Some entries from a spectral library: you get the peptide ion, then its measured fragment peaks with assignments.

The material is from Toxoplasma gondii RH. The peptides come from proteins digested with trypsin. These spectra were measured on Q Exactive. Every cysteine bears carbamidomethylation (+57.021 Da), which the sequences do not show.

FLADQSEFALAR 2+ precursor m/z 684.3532
```text
    [101.071,9] "Imm-Q"
    [102.055,5] "Imm-E"
    [103.054,2]
    [110.072,10]
    [120.081,100] "Imm-F"
    [129.066,2]
    [129.103,17]
    [130.065,2]
    [130.086,2]
    [136.076,6]
    [145.097,13]
    [147.113,6]
    [157.134,5] "internal LA-CO"
    [159.092,5]
    [173.092,6]
    [174.160,2]
    [175.119,18] "y1"
    [185.072,4]
    [185.129,6] "internal LA"
    [187.070,4] "internal AD"
    [199.181,2]
    [210.026,8]
    [214.120,2]
    [215.139,2]
    [216.098,2] "internal QS"
    [228.135,2]
    [233.165,86] "a2"
    [243.135,3]
    [244.093,2] "internal DQ"
    [246.156,10] "y2"
    [260.197,3]
    [261.160,39] "b2"
    [300.155,2] "internal LAD"
    [315.129,2] "internal ADQ"
    [315.167,2]
    [332.197,6] "b3"
    [359.242,6] "y3"
    [430.277,9] "y4"
    [447.227,2] "b4"
    [574.356,5]
    [577.346,20] "y5"
    [673.422,2]
    [706.388,14] "y6"
    [749.349,6]
    [793.423,33] "y7"
    [903.467,2] "y8-H2O"
    [904.450,8] "y8-NH3"
    [913.475,5]
    [921.479,23] "y8"
    [1036.506,22] "y9"
    [1107.548,37] "y10"
    [1220.616,2]
```
Assignment confidence: 0.99

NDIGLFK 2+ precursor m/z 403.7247
```text
    [60.045,14]
    [69.070,4]
    [70.029,3]
    [70.065,29]
    [72.081,23]
    [74.060,7]
    [84.045,9]
    [84.075,1]
    [84.081,31] "Imm-K-NH3"
    [85.011,1]
    [86.097,100] "Imm-L/I"
    [87.044,2]
    [87.055,15] "a1"
    [88.039,11] "Imm-D"
    [92.017,2]
    [98.024,2]
    [98.060,8]
    [101.071,4]
    [101.108,2] "Imm-K"
    [102.055,7]
    [104.053,3]
    [110.071,18]
    [112.087,2]
    [115.022,1]
    [115.087,3]
    [116.071,17]
    [120.081,24] "Imm-F"
    [126.055,1]
    [129.091,1]
    [129.102,32] "y1-H2O"
    [130.087,13] "y1-NH3"
    [133.043,1]
    [136.076,16]
    [141.066,1]
    [143.082,9]
    [143.118,5]
    [147.113,21] "y1"
    [157.061,1]
    [157.133,1]
    [158.093,3]
    [159.092,2]
    [161.092,8]
    [166.061,1]
    [167.045,1]
    [167.093,1]
    [169.133,1]
    [171.077,1]
    [171.113,3]
    [175.119,13]
    [184.072,6]
    [185.056,4]
    [185.165,7]
    [187.145,5]
    [189.087,3]
    [195.088,3]
    [197.128,3]
    [201.124,3]
    [202.082,6] "a2"
    [210.026,3]
    [210.305,2]
    [212.043,1]
    [212.066,1] "b2-H2O"
    [213.050,1] "b2-NH3"
    [215.139,3]
    [229.119,1]
    [230.078,7] "b2"
    [235.121,4]
    [244.166,3]
    [248.161,3]
    [249.161,2]
    [251.150,1]
    [253.093,1]
    [263.102,1]
    [275.079,1]
    [276.170,3] "y2-H2O"
    [280.130,1]
    [281.113,7]
    [284.199,1] "internal IGL"
    [286.141,3] "internal DIG"
    [288.203,3]
    [294.182,21] "y2"
    [296.126,3]
    [298.140,1]
    [309.109,4]
    [318.181,1] "internal GLF"
    [329.182,1]
    [341.219,3]
    [376.725,1]
    [407.264,3] "y3"
    [428.256,1]
    [464.288,15] "y4"
```
Assignment confidence: 0.95

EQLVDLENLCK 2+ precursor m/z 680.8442
```text
    [102.055,17] "a1"
    [110.071,19]
    [120.081,72]
    [129.066,66]
    [129.102,26] "y1-H2O"
    [130.087,11] "y1-NH3"
    [133.043,12] "Imm-C(cam)"
    [136.076,8]
    [143.118,13]
    [147.077,18]
    [147.113,22] "y1"
    [159.092,7]
    [185.165,18]
    [201.124,7]
    [212.104,15]
    [223.072,12]
    [234.145,19]
    [240.098,100] "b2-H2O"
    [241.082,15] "b2-NH3"
    [258.109,57] "b2"
    [307.144,52] "y2"
    [325.189,26]
    [328.188,12] "internal LVD"
    [345.175,6]
    [353.183,60] "b3-H2O"
    [357.176,6] "internal LEN"
    [358.163,7] "internal DLE"
    [371.192,13] "b3"
    [414.234,7]
    [420.227,20] "y3"
    [424.255,5]
    [432.246,62]
    [452.250,7] "b4-H2O"
    [472.205,7] "internal DLEN"
    [531.267,26]
    [534.271,25] "y4"
    [585.291,16] "b5"
    [602.340,19]
    [630.338,29]
    [659.369,7]
    [663.313,19] "y5"
    [760.411,6]
    [776.399,18] "y6"
    [806.432,6]
    [834.429,48]
    [891.428,53] "y7"
    [990.487,20] "y8"
    [1103.567,17] "y9"
```
Assignment confidence: 0.99